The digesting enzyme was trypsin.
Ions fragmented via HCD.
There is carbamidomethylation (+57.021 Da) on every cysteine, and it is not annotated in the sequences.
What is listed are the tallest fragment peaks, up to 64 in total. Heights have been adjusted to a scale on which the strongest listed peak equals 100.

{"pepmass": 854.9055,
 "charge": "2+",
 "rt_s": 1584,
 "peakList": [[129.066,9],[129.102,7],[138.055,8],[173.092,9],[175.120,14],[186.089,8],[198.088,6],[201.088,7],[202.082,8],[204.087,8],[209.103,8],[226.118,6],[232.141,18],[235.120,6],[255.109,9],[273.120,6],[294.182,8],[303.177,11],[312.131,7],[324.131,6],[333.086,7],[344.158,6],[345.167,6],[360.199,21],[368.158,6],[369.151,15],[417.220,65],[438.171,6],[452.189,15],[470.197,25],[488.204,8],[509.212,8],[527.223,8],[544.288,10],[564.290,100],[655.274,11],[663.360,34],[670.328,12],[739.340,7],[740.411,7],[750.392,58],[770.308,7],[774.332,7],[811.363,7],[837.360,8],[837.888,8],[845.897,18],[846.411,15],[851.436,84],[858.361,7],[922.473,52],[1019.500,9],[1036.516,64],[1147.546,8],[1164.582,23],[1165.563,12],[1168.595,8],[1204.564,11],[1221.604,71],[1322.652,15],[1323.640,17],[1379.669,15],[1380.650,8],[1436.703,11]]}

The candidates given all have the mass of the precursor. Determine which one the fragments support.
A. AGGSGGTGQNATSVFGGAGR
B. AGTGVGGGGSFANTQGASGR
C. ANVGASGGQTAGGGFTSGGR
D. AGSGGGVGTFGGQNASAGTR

A: AGGSGGTGQNATSVFGGAGR. Matched b and y ions: 21 for A, 3 for B, 3 for C and 6 for D.

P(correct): 99%
Fragment assignments:
mz,ion
129.07,b2+
173.09,internal AT
175.12,y1+
186.09,b3+
202.08,internal GGS
232.14,y2+
255.11,b4-H2O+
273.12,b4+
303.18,y3+
312.13,b5-H2O+
344.16,internal GTGQ
360.20,y4+
369.15,b6-H2O+
417.22,y5+
470.20,b7-H2O+
488.20,b7+
527.22,b8-H2O+
564.29,y6+
655.27,b9-H2O+
663.36,y7+
750.39,y8+
770.31,b10-NH3+
845.90,p-H2O++
851.44,y9+
858.36,b11+
922.47,y10+
1019.50,y11-NH3+
1036.52,y11+
1147.55,y12-NH3+
1164.58,y12+
1204.56,y13-NH3+
1221.60,y13+
1322.65,y14+
1379.67,y15+
1436.70,y16+